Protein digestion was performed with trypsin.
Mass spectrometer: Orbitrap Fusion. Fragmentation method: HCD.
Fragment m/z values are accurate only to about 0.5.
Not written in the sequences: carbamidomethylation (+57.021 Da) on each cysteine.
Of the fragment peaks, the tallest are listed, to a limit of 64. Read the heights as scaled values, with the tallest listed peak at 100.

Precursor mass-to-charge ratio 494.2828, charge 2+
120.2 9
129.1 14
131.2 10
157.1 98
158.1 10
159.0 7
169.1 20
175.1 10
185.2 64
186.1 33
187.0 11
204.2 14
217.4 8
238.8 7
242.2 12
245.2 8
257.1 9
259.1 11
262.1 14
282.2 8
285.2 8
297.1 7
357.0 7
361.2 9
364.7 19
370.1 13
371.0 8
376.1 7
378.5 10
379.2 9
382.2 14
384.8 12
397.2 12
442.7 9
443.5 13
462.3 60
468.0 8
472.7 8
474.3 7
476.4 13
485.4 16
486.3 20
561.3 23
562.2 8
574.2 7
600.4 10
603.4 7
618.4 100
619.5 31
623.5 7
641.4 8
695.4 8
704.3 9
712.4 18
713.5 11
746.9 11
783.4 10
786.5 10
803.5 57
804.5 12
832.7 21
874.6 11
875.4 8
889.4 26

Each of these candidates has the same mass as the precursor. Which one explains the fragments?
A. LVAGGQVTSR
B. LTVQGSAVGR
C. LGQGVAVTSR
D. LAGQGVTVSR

Final answer: D, LAGQGVTVSR.

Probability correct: 99%
Peaks accounted for:
618.4 → y6
157.1 → a2
185.2 → b2
462.3 → y4
803.5 → y8
619.5 → y6+i
561.3 → y5
485.4 → p-H2O(2+)
262.1 → y2
370.1 → b4
804.5 → y8+i
242.2 → b3
874.6 → y9
175.1 → y1
600.4 → y6-H2O
361.2 → y3
245.2 → y2-NH3
562.2 → y5+i